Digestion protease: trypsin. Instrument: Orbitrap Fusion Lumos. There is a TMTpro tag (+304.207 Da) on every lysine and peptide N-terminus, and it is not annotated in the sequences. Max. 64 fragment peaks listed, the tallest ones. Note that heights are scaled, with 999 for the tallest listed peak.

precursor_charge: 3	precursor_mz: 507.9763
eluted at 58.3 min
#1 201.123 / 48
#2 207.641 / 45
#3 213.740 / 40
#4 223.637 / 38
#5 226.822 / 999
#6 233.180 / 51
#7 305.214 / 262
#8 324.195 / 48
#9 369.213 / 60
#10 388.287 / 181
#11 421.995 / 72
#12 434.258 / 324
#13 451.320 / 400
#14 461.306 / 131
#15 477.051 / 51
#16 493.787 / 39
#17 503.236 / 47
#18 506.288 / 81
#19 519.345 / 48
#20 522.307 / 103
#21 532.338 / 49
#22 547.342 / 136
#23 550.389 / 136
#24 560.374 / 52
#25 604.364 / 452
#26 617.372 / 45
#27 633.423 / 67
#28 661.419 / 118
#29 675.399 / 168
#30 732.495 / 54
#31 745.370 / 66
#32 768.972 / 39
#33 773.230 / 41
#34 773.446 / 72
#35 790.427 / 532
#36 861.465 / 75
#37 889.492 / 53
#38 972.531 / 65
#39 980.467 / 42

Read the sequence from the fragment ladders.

Precursor at m/z 507.9763 and 3+, hence neutral mass 1520.907 Da.

y series, reading in from the C-terminus, initial value water plus a proton (19.018):
y1 451.320: +432.302 = K(+304.21)
y2 550.389: +99.069 = V
y3 633.423: +83.034 = T(-18.01)
y4 732.495: +99.072 = V
Interval from the last y ion to the full peptide (MH+): 789.42 = unidentified residues

Beginning at a proton (1.007), read the b ions from the N-terminus:
b1 434.258: +433.251 = E with the terminal +304.21
b2 547.342: +113.084 = L/I
b3 604.364: +57.022 = G
b4 675.399: +71.035 = A
b5 790.427: +115.028 = D
b6 889.492: +99.065 = V
b7 972.531: +83.039 = T(-18.01)
From the final b ion to the whole peptide (MH+ minus water): 531.37 = perhaps K(+304.21) + V (order unknown)

EIGADVT(-h2o)VK, calculated mass 1520.906 Da, is the peptide that was matched. The ladders do not distinguish L from I.

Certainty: 90%
Labelled peaks: 790.427 (b5), 604.364 (b3), 451.320 (y1), 434.258 (b1), 305.214 (cleaved tag), 675.399 (b4), 550.389 (y2), 547.342 (b2), 633.423 (y3), 972.531 (b7), 732.495 (y4), 889.492 (b6), 519.345 (a2)